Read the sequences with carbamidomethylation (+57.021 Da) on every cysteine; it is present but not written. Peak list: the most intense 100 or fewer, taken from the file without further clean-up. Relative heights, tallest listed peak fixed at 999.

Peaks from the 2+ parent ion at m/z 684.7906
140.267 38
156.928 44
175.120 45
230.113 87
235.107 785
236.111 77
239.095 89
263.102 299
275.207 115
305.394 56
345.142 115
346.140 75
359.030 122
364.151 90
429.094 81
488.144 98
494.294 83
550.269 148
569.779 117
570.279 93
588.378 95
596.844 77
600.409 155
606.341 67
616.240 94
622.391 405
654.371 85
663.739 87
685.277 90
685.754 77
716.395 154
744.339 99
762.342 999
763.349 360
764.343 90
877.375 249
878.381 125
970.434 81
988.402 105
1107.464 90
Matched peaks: 275.207: y2; 550.269: y4; 762.342: y6; 877.375: y7; 263.102: b2; 364.151: b3; 744.339: y6-H2O; 988.402: y8-NH3; 346.140: b3-H2O; 235.107: a2; 230.113: internal TQ; 345.142: internal TQD; 488.144: internal DPDC; 616.240: internal PDCDK; 236.111: a2 iso1; 763.349: y6 iso1; 878.381: y7 iso1
Best candidate: DFTQDPDCDKK
Conf.: 99%
Modified residues: only the fixed ones; Calculated monoisotopic mass: 1367.5663 Da; Intensity explained: 63%; Backbone bonds with an ion: 6 of 10; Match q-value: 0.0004; Protein: phosphatidylserine decarboxylase (B9G79_09780, A0A1Z3N8P4); Position in protein: 121-131; Order taken from the database: D1-F2, P6-D7, C8-D9

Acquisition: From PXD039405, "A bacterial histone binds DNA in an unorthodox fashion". Sample conditions: organism: Bdellovibrio bacteriovorus; material: cells; extract: whole cell extract; method: Q Exactive, HCD, 120 min gradient. enzyme=trypsin. Fragmentation used: HCD.